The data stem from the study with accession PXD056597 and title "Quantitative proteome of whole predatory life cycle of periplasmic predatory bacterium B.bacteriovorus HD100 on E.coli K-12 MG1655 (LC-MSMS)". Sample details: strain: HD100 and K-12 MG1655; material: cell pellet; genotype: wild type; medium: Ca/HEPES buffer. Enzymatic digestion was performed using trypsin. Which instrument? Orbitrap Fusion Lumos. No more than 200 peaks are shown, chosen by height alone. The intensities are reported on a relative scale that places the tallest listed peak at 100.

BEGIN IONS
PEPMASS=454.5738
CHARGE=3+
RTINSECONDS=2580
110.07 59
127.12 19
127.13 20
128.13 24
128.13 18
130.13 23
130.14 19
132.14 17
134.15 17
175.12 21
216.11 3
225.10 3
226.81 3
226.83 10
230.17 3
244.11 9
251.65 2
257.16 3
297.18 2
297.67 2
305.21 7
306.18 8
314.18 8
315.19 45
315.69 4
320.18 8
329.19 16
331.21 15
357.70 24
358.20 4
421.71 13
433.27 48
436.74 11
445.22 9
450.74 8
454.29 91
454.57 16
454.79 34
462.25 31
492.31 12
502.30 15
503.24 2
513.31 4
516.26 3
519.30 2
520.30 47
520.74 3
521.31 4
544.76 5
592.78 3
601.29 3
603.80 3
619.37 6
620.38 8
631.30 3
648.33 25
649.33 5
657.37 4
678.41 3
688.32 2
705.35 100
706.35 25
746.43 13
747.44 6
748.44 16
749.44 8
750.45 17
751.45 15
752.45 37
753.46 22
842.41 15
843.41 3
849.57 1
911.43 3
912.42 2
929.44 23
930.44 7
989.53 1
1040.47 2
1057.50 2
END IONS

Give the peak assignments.
175.12 (y1 +R), 331.21 (y3 +GV), 462.25 (y4 +M), 648.33 (y5 +W), 705.35 (y6 +G), 842.41 (y7 +H), 421.71 (y7++), 929.44 (y8 +S), 433.27 (b1 +[+304.2071]-Q), 520.30 (b2 +S), 657.37 (b3 +H), 329.19 (b3++), 357.70 (b4++ +G), 450.74 (b5++ +W), 516.26 (b6++ +M), 544.76 (b7++ +G), 257.16 (y2-NH3), 314.18 (y3-NH3), 445.22 (y4-NH3), 631.30 (y5-NH3), 688.32 (y6-NH3), 911.43 (y8-H2O), 502.30 (b2-H2O), 320.18 (b3-H2O++), 492.31 (a2), 454.57 (parent+++), 216.11 (int. GW-CO), 225.10 (int. SH), 244.11 (int. GW), 110.07 (imm. H), 305.21 (tag ion), 127.12 (reporter), 127.13 (reporter), 128.13 (reporter), 128.13 (reporter), 130.13 (reporter), 130.14 (reporter), 132.14 (reporter), 134.15 (reporter), 358.20 (b4++ M+1), 521.31 (b2 M+1), 649.33 (y5 M+1), 706.35 (y6 M+1), 843.41 (y7 M+1), 930.44 (y8 M+1)

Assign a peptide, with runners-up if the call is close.
[+304.2071]-QSHGWMGVR (99%)

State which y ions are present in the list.
y1, y3, y4, y5, y6, y7 and y8.

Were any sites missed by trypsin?
Missed cleavages: none.

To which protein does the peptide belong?
Nicotinate-nucleotide adenylyltransferase (Bd2547, Q6MK64), residues 120 to 128.

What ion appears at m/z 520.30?
m/z 520.30 is due to b2, that is, the first 2 residues (QS), charge 1+.